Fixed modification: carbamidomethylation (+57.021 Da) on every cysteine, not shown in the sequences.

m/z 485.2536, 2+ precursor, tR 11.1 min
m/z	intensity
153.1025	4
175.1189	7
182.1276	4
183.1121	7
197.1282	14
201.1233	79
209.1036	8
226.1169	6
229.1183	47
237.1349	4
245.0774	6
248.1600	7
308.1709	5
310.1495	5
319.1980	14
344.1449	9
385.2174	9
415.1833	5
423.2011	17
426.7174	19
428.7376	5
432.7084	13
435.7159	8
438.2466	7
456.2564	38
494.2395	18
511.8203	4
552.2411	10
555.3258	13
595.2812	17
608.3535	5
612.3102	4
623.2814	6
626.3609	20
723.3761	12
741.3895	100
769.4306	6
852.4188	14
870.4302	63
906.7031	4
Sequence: VEDAVHATK (high, 99%)
Modifications: none
Explained intensity: 79%
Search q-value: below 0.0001
Protein match: Chaperonin GroEL (groEL, O67943)
Position in protein: 396-404
Protein's organism: Aquifex aeolicus
Measured neutral mass: 968.493 Da
Annotated peaks:
153.1025	4	n/a
175.1189	7	n/a
182.1276	4	n/a
183.1121	7	n/a
197.1282	14	n/a
201.1233	79	a2
209.1036	8	internal HA
226.1169	6	n/a
229.1183	47	b2
237.1349	4	internal VH
245.0774	6	internal ED
248.1600	7	y2
308.1709	5	internal AVH
310.1495	5	internal HAT
319.1980	14	y3
344.1449	9	b3
385.2174	9	n/a
415.1833	5	b4
423.2011	17	internal DAVH
426.7174	19	y8-18^2
428.7376	5	n/a
432.7084	13	n/a
435.7159	8	y8^2
438.2466	7	y4-18
456.2564	38	y4
494.2395	18	n/a
511.8203	4	n/a
552.2411	10	n/a
555.3258	13	y5
595.2812	17	n/a
608.3535	5	y6-18
612.3102	4	n/a
623.2814	6	n/a
626.3609	20	y6
723.3761	12	y7-18
741.3895	100	y7
769.4306	6	n/a
852.4188	14	y8-18
870.4302	63	y8
906.7031	4	n/a

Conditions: The sample comes from Aquifex aeolicus. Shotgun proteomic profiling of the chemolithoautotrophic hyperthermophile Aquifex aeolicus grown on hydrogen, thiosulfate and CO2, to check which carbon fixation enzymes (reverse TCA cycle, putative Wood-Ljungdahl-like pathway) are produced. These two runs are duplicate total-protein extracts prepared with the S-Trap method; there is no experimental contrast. Recorded for this sample: strain: VF5; material: cells; medium: SME mineral medium with H2/CO2 and thiosulfate; time: late exponential phase; extract: soluble fraction. The peptides come from proteins digested with trypsin. MS/MS on Q Exactive, fragmentation by HCD.